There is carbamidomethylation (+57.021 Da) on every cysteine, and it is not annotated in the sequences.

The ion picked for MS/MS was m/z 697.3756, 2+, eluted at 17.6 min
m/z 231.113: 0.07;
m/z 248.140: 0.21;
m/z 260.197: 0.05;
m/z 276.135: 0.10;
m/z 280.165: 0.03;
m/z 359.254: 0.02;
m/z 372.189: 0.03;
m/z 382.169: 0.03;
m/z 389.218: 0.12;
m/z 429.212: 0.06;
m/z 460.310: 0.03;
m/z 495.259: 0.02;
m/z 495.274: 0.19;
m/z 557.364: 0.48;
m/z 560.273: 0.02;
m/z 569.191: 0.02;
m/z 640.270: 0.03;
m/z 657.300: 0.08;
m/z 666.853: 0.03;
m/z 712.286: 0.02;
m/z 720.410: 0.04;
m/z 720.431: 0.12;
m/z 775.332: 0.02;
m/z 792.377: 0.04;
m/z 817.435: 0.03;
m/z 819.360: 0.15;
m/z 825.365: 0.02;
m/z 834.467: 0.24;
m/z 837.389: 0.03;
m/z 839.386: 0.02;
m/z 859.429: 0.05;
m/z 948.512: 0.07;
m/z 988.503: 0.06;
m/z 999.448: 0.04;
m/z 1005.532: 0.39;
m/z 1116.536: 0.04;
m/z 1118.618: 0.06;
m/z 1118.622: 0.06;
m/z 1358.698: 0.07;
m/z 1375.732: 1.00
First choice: QFIGNNYPTVLK
Confidence: secure
PTMs: none | Elemental formula: C65H100N16O18 | Monoisotopic mass: 1392.7402 Da | Matched intensity: 53% | Cleavages seen: 8 of 11 | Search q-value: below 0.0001 | Order taken from the database: Q1-F2, T9-V10, L11-K12
Fragment matches: y5 557.364; y9 1005.532; y7 834.467; a2 248.140; y6 720.431; b3 389.218; b2 276.135; b6-NH3 657.300; y8 948.512; y9-NH3 988.503; y10 1118.622; b4-NH3 429.212; y2 260.197; b10-H2O 1116.536; b3-NH3 372.189; b7 837.389; y7-NH3 817.435; y4 460.310; b5 560.273

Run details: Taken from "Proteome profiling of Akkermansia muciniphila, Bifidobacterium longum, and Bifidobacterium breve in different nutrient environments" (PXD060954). Source species: Akkermansia muciniphila ATCC BAA-835. Sample details: strain: ATCC BAA-835; treatment: monoculture; medium: BHI base medium; material: cell pellet; time: 24 h. The peptides come from proteins digested with trypsin. The measurements were made on timsTOF Pro.